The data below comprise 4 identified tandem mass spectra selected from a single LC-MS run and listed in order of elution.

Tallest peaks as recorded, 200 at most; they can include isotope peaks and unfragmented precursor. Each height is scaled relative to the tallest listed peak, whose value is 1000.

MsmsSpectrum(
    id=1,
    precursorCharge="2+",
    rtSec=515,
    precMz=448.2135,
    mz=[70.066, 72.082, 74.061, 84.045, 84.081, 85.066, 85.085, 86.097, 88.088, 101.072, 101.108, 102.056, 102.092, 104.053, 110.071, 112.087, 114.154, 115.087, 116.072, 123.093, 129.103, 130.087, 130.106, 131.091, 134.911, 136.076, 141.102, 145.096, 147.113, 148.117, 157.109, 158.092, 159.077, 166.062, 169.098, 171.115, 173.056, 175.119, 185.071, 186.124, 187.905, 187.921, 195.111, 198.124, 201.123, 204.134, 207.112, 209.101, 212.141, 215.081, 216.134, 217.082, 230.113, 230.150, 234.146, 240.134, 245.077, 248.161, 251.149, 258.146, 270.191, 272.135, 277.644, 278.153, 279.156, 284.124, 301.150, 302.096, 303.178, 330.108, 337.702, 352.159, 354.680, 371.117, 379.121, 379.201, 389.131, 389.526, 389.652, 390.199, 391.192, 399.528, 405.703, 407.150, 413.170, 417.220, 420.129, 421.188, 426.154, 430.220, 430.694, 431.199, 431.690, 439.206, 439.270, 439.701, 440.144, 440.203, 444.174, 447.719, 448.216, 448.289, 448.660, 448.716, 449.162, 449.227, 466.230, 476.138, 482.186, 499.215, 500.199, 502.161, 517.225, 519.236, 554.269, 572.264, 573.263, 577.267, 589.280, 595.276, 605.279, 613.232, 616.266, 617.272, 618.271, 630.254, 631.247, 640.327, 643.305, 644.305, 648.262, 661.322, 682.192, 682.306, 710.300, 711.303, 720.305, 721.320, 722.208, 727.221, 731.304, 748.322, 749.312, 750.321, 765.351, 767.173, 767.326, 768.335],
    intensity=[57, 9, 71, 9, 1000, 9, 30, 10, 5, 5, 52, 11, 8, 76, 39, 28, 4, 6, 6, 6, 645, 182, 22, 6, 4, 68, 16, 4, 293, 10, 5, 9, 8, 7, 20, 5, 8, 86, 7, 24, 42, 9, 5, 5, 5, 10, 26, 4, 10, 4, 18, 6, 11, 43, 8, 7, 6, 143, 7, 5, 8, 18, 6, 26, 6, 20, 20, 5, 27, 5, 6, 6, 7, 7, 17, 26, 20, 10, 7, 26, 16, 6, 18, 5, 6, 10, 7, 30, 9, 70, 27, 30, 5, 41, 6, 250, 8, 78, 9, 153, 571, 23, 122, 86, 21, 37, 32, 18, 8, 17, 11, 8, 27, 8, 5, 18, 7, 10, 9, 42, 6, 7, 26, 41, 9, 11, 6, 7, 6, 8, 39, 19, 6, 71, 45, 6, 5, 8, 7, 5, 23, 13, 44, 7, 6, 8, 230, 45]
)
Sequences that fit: {"KGDESMTK": "almost certain, 99%"}
Bond coverage: 7 of 7
Protein match: Zinc finger protein 592 (ZNF592, Q92610)
Peaks accounted for: [(147.113, "y1 +K"), (248.161, "y2 +T"), (379.201, "y3 +M"), (466.230, "y4 +S"), (595.276, "y5 +E"), (710.300, "y6 +D"), (767.326, "y7 +G"), (186.124, "b2 +KG"), (301.150, "b3 +D"), (517.225, "b5 +ES"), (648.262, "b6 +M"), (749.312, "b7 +T"), (129.103, "y1-18"), (130.087, "y1-17"), (230.150, "y2-18"), (577.267, "y5-18"), (169.098, "b2-17"), (284.124, "b3-17"), (413.170, "b4-17"), (499.215, "b5-18"), (500.199, "b5-17"), (630.254, "b6-18"), (631.247, "b6-17"), (731.304, "b7-18"), (101.108, "a1"), (721.320, "a7"), (439.206, "precursor-18^2"), (439.701, "precursor-17^2"), (448.216, "precursor^2"), (302.096, "int. GDE"), (389.131, "int. GDES"), (74.061, "immonium T"), (84.045, "immonium E-18"), (84.081, "immonium K-17"), (102.056, "immonium E"), (104.053, "immonium M"), (85.085, "immonium K-17 13C"), (130.106, "y1-18 13C"), (131.091, "y1-17 13C"), (148.117, "y1 13C"), (440.203, "precursor-17^2 13C"), (448.716, "precursor^2 13C"), (711.303, "y6 13C"), (750.321, "b7 13C"), (768.335, "y7 13C")]

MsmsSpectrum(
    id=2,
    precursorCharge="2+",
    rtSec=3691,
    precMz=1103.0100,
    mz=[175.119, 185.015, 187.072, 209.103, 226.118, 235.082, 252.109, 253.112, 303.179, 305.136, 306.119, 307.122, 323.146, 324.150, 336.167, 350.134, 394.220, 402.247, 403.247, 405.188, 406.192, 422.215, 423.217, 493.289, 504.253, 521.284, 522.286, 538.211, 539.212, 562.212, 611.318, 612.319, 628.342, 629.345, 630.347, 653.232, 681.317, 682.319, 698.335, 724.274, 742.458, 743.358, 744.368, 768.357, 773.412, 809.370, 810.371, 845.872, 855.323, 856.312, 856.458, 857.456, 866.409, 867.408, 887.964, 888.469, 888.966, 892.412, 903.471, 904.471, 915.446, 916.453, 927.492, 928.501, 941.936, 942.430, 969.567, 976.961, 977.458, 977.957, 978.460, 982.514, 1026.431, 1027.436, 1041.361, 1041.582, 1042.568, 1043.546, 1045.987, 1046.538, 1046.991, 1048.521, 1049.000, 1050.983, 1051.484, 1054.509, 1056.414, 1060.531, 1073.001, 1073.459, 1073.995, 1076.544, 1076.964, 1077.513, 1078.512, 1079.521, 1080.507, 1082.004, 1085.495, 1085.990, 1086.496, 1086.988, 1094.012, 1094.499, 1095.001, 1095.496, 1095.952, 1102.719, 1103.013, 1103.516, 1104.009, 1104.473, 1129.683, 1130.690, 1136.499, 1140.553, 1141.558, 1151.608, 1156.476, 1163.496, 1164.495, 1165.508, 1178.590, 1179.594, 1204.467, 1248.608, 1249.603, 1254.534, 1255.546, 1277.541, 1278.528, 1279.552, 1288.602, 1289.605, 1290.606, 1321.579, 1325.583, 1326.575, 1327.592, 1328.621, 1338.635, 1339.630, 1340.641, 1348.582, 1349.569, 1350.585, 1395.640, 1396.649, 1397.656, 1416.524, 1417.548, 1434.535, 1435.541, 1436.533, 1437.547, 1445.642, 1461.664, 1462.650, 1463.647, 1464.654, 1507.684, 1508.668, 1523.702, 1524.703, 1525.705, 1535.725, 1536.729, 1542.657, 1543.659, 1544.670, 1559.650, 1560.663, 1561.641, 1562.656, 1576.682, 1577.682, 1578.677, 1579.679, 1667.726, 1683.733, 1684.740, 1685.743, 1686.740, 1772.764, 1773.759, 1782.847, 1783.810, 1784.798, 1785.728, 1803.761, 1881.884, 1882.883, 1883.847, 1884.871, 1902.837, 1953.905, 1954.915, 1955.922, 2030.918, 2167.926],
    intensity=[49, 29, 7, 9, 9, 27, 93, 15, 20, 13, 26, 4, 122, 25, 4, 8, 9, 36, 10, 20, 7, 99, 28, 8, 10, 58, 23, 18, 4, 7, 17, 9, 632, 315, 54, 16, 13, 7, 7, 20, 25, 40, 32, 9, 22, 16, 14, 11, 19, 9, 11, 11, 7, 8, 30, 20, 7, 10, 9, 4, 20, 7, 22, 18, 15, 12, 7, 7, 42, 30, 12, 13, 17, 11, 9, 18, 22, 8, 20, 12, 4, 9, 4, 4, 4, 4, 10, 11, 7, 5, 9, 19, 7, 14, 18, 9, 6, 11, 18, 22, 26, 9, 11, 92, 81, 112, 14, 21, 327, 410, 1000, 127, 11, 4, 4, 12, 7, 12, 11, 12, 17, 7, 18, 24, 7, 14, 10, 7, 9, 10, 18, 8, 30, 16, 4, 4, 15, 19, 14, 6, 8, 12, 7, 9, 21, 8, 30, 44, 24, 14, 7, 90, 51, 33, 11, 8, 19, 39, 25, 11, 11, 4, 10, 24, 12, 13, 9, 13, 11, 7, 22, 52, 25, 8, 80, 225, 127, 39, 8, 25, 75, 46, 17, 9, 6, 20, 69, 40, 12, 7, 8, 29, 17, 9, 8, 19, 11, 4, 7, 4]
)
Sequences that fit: {"NHAVVC[+57.0215]QGC[+57.0215]HN[+0.9840]AIDPEVQR": "highly likely, 90%"}
Bond coverage: 17 of 18
Protein match: Testin (TES, Q9UGI8)
Peaks accounted for: [(175.119, "y1 +R"), (303.179, "y2 +Q"), (402.247, "y3 +V"), (628.342, "y5 +PE"), (743.358, "y6 +D"), (856.458, "y7 +I"), (927.492, "y8 +A"), (1179.594, "y10 +HN[+0.9840]"), (1339.630, "y11 +C[+57.0215]"), (1396.649, "y12 +G"), (1524.703, "y13 +Q"), (1684.740, "y14 +C[+57.0215]"), (1783.810, "y15 +V"), (892.412, "y15^2"), (1882.883, "y16 +V"), (941.936, "y16^2"), (1953.905, "y17 +A"), (977.458, "y17^2"), (1045.987, "y18^2 +H"), (252.109, "b2 +NH"), (323.146, "b3 +A"), (422.215, "b4 +V"), (521.284, "b5 +V"), (681.317, "b6 +C[+57.0215]"), (809.370, "b7 +Q"), (866.409, "b8 +G"), (1026.431, "b9 +C[+57.0215]"), (1163.496, "b10 +H"), (1278.528, "b11 +N[+0.9840]"), (1349.569, "b12 +A"), (1462.650, "b13 +I"), (1577.682, "b14 +D"), (1803.761, "b16 +PE"), (1902.837, "b17 +V"), (2030.918, "b18 +Q"), (611.318, "y5-17"), (1321.579, "y11-18"), (1507.684, "y13-17"), (1667.726, "y14-17"), (235.082, "b2-17"), (305.136, "b3-18"), (306.119, "b3-17"), (405.188, "b4-17"), (504.253, "b5-17"), (1445.642, "b13-17"), (1559.650, "b14-18"), (1560.663, "b14-17"), (1785.728, "b16-18"), (394.220, "a4"), (493.289, "a5"), (1094.012, "precursor-18^2"), (1094.499, "precursor-17^2"), (1103.013, "precursor^2"), (187.072, "int. N[+0.9840]A"), (209.103, "int. HA"), (253.112, "b2 13C"), (307.122, "b3-17 13C"), (324.150, "b3 13C"), (403.247, "y3 13C"), (406.192, "b4-17 13C"), (423.217, "b4 13C"), (522.286, "b5 13C"), (612.319, "y5-17 13C"), (629.345, "y5 13C"), (630.347, "y5 13C2"), (682.319, "b6 13C"), (744.368, "y6 13C"), (810.371, "b7 13C"), (857.456, "y7 13C"), (867.408, "b8 13C"), (928.501, "y8 13C"), (942.430, "y16^2 13C"), (977.957, "y17^2 13C"), (978.460, "y17^2 13C2"), (1027.436, "b9 13C"), (1095.001, "precursor-17^2 13C"), (1095.496, "precursor-17^2 13C2"), (1103.516, "precursor^2 13C"), (1104.009, "precursor^2 13C2"), (1340.641, "y11 13C"), (1397.656, "y12 13C"), (1463.647, "b13 13C"), (1464.654, "b13 13C2"), (1525.705, "y13 13C"), (1578.677, "b14 13C"), (1579.679, "b14 13C2"), (1685.743, "y14 13C"), (1686.740, "y14 13C2"), (1954.915, "y17 13C"), (1955.922, "y17 13C2")]

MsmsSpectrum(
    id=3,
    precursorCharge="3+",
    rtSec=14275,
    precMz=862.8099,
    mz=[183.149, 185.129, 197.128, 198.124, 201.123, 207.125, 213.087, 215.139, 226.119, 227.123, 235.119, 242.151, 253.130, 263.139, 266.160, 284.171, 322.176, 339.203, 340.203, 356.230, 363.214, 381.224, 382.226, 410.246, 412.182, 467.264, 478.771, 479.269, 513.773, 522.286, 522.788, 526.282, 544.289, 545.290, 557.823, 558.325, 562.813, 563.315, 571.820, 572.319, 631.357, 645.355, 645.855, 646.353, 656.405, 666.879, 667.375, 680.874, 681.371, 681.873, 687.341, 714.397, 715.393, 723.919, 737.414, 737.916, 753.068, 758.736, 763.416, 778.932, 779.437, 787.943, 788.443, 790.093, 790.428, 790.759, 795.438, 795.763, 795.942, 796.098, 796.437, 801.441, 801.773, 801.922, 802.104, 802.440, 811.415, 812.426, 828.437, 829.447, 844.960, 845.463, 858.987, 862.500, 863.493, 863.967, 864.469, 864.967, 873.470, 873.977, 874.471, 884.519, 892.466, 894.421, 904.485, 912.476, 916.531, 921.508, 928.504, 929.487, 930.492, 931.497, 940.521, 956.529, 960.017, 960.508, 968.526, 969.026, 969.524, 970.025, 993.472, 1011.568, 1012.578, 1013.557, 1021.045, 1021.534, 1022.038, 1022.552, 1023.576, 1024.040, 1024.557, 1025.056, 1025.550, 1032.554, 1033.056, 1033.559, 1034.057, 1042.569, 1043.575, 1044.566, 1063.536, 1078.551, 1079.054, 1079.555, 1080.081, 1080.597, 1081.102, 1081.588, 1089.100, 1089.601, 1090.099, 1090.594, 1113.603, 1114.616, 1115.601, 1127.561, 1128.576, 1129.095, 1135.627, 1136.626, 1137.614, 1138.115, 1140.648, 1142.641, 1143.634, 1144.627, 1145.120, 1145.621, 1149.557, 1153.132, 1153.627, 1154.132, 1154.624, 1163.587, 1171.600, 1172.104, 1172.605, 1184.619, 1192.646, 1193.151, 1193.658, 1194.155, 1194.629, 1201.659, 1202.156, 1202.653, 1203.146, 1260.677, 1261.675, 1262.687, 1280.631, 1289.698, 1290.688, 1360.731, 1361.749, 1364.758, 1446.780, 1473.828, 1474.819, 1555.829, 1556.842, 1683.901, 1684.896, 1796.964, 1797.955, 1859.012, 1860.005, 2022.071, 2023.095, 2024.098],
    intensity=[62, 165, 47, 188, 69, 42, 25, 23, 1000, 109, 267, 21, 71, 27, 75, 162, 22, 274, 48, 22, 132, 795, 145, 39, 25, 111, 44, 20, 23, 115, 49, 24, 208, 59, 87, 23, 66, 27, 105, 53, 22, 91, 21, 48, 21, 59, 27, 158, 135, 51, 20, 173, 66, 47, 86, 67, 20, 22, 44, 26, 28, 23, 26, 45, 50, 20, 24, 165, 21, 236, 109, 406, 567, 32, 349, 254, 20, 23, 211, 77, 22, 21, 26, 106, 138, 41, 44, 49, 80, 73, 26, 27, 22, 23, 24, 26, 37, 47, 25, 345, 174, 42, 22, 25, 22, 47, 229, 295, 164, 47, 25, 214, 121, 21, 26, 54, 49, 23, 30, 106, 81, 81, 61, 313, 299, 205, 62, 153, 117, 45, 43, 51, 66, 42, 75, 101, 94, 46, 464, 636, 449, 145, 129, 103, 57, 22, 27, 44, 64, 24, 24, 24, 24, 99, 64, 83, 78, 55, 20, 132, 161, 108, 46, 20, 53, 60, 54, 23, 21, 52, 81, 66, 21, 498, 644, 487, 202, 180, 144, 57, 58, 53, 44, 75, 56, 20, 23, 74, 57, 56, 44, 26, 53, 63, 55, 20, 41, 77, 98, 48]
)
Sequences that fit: {"AIPQLQGYLRSVFALTNGIYPHK": "almost certain, 99%"}
Bond coverage: 15 of 22
Protein match: Large ribosomal subunit protein eL6 (RPL6, Q02878)
Peaks accounted for: [(284.171, "y2 +HK"), (381.224, "y3 +P"), (544.289, "y4 +Y"), (714.397, "y6 +GI"), (828.437, "y7 +N"), (929.487, "y8 +T"), (1042.569, "y9 +L"), (1113.603, "y10 +A"), (1260.677, "y11 +F"), (1446.780, "y13 +SV"), (968.526, "y17^2"), (1032.554, "y18^2 +Q"), (1089.100, "y19^2 +L"), (1153.132, "y20^2 +Q"), (1201.659, "y21^2 +P"), (801.441, "y21^3"), (185.129, "b2 +AI"), (410.246, "b4 +PQ"), (1140.648, "b10"), (1473.828, "b13 +SVF"), (737.414, "b13^2"), (266.160, "y2-18"), (363.214, "y3-18"), (526.282, "y4-18"), (811.415, "y7-17"), (1024.557, "y9-18"), (960.017, "y17-17^2"), (1024.040, "y18-17^2"), (1080.081, "y19-18^2"), (1080.597, "y19-17^2"), (1144.627, "y20-17^2"), (1192.646, "y21-18^2"), (1193.151, "y21-17^2"), (928.504, "b17-17^2"), (956.529, "b18-18^2"), (1013.557, "b19-17^2"), (197.128, "int. LT-18"), (198.124, "int. PQ-28"), (207.125, "int. PH-28"), (215.139, "int. LT"), (226.119, "int. PQ"), (235.119, "int. PH"), (242.151, "int. QL"), (339.203, "int. IPQ"), (467.264, "int. PQLQ"), (227.123, "int. PQ 13C"), (340.203, "int. IPQ 13C"), (382.226, "y3 13C"), (545.290, "y4 13C"), (737.916, "b13^2 13C"), (801.773, "y21^3 13C"), (802.104, "y21^3 13C2"), (802.440, "y21^3 13C3"), (829.447, "y7 13C"), (930.492, "y8 13C"), (931.497, "y8 13C2"), (969.026, "y17^2 13C"), (969.524, "y17^2 13C2"), (970.025, "y17^2 13C3"), (1033.056, "y18^2 13C"), (1033.559, "y18^2 13C2"), (1034.057, "y18^2 13C3"), (1043.575, "y9 13C"), (1081.102, "y19-17^2 13C"), (1089.601, "y19^2 13C"), (1090.099, "y19^2 13C2"), (1090.594, "y19^2 13C3"), (1114.616, "y10 13C"), (1145.120, "y20-17^2 13C"), (1145.621, "y20-17^2 13C2"), (1153.627, "y20^2 13C"), (1154.132, "y20^2 13C2"), (1154.624, "y20^2 13C3"), (1193.658, "y21-17^2 13C"), (1194.155, "y21-17^2 13C2"), (1202.156, "y21^2 13C"), (1202.653, "y21^2 13C2"), (1203.146, "y21^2 13C3"), (1261.675, "y11 13C"), (1262.687, "y11 13C2"), (1474.819, "b13 13C")]

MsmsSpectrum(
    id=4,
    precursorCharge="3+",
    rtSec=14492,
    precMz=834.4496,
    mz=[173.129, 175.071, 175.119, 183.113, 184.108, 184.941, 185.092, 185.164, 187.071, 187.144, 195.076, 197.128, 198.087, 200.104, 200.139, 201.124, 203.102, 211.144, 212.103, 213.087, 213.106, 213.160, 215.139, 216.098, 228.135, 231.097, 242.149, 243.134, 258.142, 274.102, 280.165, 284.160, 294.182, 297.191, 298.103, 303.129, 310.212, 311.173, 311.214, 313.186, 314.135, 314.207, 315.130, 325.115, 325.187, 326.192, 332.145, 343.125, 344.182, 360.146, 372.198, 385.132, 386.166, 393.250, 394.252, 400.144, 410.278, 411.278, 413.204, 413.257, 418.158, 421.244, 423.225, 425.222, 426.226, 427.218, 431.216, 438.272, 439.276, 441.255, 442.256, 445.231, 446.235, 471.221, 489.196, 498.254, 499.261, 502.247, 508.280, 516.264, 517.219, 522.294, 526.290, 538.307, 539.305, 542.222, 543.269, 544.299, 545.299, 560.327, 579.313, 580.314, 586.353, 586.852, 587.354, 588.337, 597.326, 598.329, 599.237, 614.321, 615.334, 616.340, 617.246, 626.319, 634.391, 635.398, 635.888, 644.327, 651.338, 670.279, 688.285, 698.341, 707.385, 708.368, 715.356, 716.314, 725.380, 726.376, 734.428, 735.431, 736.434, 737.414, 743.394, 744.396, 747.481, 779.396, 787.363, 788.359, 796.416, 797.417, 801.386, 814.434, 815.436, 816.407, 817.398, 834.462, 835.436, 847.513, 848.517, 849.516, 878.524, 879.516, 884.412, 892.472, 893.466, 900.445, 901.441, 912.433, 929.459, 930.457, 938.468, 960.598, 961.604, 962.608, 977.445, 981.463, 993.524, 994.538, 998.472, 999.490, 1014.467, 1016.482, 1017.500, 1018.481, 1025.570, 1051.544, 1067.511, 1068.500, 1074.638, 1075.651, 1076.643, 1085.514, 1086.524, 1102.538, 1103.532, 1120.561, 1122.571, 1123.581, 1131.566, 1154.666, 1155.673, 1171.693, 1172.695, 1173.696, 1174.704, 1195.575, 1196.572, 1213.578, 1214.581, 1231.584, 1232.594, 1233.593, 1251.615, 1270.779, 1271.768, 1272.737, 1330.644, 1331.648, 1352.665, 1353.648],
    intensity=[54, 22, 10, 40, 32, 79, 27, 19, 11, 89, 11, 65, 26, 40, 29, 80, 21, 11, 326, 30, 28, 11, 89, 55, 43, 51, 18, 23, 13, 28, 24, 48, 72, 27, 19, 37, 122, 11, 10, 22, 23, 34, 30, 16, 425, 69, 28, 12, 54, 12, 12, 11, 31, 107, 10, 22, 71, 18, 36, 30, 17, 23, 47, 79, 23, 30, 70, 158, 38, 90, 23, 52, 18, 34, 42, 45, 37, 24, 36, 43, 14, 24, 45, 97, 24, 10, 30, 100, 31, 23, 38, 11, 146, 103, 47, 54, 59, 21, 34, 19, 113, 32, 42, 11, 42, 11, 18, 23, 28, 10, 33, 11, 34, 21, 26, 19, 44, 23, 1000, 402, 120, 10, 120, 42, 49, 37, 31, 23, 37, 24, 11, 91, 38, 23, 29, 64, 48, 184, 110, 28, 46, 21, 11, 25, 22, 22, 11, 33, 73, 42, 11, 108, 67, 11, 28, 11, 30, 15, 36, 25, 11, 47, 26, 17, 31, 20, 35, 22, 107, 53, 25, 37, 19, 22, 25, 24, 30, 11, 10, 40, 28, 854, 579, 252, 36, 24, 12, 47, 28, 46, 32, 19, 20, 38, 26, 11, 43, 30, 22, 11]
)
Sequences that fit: {"VTTELAQADSSQVPNLIPVLMFK": "almost certain, 99%"}
Bond coverage: 18 of 22
Protein match: Focadhesin (FOCAD, Q5VW36)
Peaks accounted for: [(294.182, "y2 +FK"), (425.222, "y3 +M"), (538.307, "y4 +L"), (734.428, "y6 +PV"), (847.513, "y7 +I"), (960.598, "y8 +L"), (1074.638, "y9 +N"), (1171.693, "y10 +P"), (586.353, "y10^2"), (635.888, "y11^2 +V"), (201.124, "b2 +VT"), (431.216, "b4 +TE"), (544.299, "b5 +L"), (615.334, "b6 +A"), (743.394, "b7 +Q"), (814.434, "b8 +A"), (929.459, "b9 +D"), (1016.482, "b10 +S"), (1103.532, "b11 +S"), (1231.584, "b12 +Q"), (1330.644, "b13 +V"), (1154.666, "y10-17"), (183.113, "b2-18"), (284.160, "b3-18"), (413.204, "b4-18"), (526.290, "b5-18"), (597.326, "b6-18"), (725.380, "b7-18"), (796.416, "b8-18"), (912.433, "b9-17"), (998.472, "b10-18"), (1085.514, "b11-18"), (1213.578, "b12-18"), (173.129, "a2"), (175.071, "int. SS"), (184.108, "int. PN-28"), (185.092, "int. TT-18"), (185.164, "int. VL-28"), (187.071, "int. AD"), (197.128, "int. VP"), (198.087, "int. SQ-18"), (200.104, "int. AQ"), (200.139, "int. QV-28"), (203.102, "int. TT"), (211.144, "int. IP"), (212.103, "int. PN"), (213.087, "int. TE-18"), (213.160, "int. VL"), (215.139, "int. EL-28"), (216.098, "int. SQ"), (228.135, "int. QV"), (231.097, "int. TE"), (243.134, "int. EL"), (274.102, "int. ADS"), (303.129, "int. SSQ"), (310.212, "int. IPV"), (311.173, "int. VPN"), (313.186, "int. LAQ"), (314.135, "int. TTE-18"), (315.130, "int. QAD"), (325.187, "int. QVP"), (332.145, "int. TTE"), (344.182, "int. TEL"), (386.166, "int. AQAD"), (418.158, "int. DSSQ"), (438.272, "int. PNLI"), (441.255, "int. PVLM"), (445.231, "int. TTEL"), (634.391, "int. PNLIPV"), (213.106, "int. PN 13C"), (311.214, "int. IPV 13C"), (326.192, "int. QVP 13C"), (426.226, "y3 13C"), (439.276, "int. PNLI 13C"), (442.256, "int. PVLM 13C"), (446.235, "int. TTEL 13C"), (545.299, "b5 13C"), (586.852, "y10^2 13C"), (587.354, "y10^2 13C2"), (598.329, "b6-18 13C"), (616.340, "b6 13C"), (635.398, "int. PNLIPV 13C"), (735.431, "y6 13C"), (736.434, "y6 13C2"), (744.396, "b7 13C"), (797.417, "b8-18 13C"), (815.436, "b8 13C"), (848.517, "y7 13C"), (849.516, "y7 13C2"), (930.457, "b9 13C"), (961.604, "y8 13C"), (962.608, "y8 13C2"), (1086.524, "b11-18 13C"), (1155.673, "y10-17 13C"), (1172.695, "y10 13C"), (1173.696, "y10 13C2"), (1174.704, "y10 13C3"), (1214.581, "b12-18 13C"), (1232.594, "b12 13C"), (1233.593, "b12 13C2"), (1331.648, "b13 13C")]

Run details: The sample comes from Homo sapiens. Protease: trypsin. Method used for fragmentation: HCD.